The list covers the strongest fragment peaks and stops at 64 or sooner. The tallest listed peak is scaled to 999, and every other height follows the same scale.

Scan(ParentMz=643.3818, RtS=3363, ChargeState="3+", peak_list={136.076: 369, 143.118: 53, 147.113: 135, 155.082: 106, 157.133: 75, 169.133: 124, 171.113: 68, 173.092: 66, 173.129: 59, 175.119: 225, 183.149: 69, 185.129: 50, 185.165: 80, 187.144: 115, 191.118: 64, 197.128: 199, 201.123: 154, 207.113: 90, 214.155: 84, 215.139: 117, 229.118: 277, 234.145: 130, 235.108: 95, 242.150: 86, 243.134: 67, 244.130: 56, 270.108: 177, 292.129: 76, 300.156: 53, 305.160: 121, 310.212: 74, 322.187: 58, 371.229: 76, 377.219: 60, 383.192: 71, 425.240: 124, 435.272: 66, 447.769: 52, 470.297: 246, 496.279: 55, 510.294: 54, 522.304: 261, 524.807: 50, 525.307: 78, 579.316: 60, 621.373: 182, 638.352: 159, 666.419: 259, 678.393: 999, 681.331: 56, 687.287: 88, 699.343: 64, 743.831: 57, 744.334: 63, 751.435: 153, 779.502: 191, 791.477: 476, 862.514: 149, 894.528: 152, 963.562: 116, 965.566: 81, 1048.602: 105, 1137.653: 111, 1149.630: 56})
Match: KIEVPVLDATAIGVSIFR
Confidence in the match: 99%
Modifications: none
Precursor mass error: +4.8 ppm
Matched intensity: 70%
Bonds covered: 14 of 17
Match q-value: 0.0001
Measured neutral mass: 1927.124 Da
Order taken from the database: K1-E3, P5-V6
Assignments:
y(6) 678.39
y(7) 791.48
internal EV 229.12
y(4) 522.30
b(6) 666.42
b(4) 470.30
y(1) 175.12
internal VP 197.13
b(7) 779.50
y(5) 621.37
internal SI 201.12
b(8) 894.53
y(8) 862.51
internal VP-CO 169.13
internal EVPV 425.24
y(2)-NH3 305.16
internal IE-CO 215.14
y(9) 963.56
b(11) 1137.65
internal AT-H2O 155.08
b(10)-H2O 1048.60
b(9) 965.57
b(3) 371.23
internal AI-CO 157.13
internal PVL 310.21
internal IG 171.11
internal IE 243.13
internal AT 173.09
y(3) 435.27
internal SI-CO 173.13
y(2) 322.19
y(11) 1149.63
internal ATA 244.13
internal PVLDA 496.28
internal IG-CO 143.12
internal LDA 300.16
b(8)++ 447.77
b(10)-H2O++ 524.81
internal AI 185.13
Apparently also in the isolation window: QISGAGGQLDFVLGAYLSK, charge 3, m/z 642.01; its peaks: y(1) 147.11, y(2) 234.15, b(2) 242.15, y(4) 510.29, y(6) 638.35, b(8) 699.34, y(7) 751.44

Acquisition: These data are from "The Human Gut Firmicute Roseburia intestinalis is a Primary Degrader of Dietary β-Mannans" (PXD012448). The sample under study is from Roseburia intestinalis L1-82. Conditions of this sample: strain: L1-82; genome: PRJNA30005; medium: YCFA with 0.5% glucose; time: mid-exponential phase. Protein digestion was performed with trypsin. MS instrument: Q Exactive | fragmentation: HCD.